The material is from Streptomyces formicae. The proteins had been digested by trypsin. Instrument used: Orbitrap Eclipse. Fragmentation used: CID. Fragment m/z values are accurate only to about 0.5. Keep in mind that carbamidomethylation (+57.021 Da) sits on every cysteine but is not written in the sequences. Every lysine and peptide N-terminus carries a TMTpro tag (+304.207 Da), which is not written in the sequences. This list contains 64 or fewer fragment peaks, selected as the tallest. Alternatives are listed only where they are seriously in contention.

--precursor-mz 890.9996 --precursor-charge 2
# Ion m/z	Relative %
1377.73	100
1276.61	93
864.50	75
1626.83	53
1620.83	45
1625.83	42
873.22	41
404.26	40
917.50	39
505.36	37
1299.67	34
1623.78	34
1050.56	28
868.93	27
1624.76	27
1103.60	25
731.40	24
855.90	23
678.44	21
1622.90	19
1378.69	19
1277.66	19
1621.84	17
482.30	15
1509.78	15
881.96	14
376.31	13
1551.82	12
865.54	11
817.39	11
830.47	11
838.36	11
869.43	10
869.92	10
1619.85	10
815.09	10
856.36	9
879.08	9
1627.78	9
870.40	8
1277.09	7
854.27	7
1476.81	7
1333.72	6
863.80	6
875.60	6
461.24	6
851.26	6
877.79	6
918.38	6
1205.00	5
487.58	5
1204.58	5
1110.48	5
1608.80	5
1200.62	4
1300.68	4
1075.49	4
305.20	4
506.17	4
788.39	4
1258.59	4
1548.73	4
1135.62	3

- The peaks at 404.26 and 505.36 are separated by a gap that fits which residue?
  Delta = 101.10; match: threonine (T) (residue mass 101.05).

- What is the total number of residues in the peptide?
  The peptide has 13 residues.

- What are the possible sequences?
  VTPEGEWPVPLPR
Estimated confidence: 0.99

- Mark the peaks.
  376.31 → a1
404.26 → b1
482.30 → y4
505.36 → b2
506.17 → b2+i
678.44 → y6
731.40 → b4
788.39 → b5
864.50 → y7
865.54 → y7+i
881.96 → precursor-H2O²⁺
917.50 → b6
918.38 → b6+i
1050.56 → y9
1075.49 → a7
1103.60 → b7
1200.62 → b8
1258.59 → y11-H2O
1276.61 → y11
1299.67 → b9
1300.68 → b9+i
1377.73 → y12
1509.78 → b11

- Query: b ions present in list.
  b1, b2, b4, b5, b6, b7, b8, b9 and b11.

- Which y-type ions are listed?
  y4, y6, y7, y9, y11 and y12.

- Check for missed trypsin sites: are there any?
  No missed sites.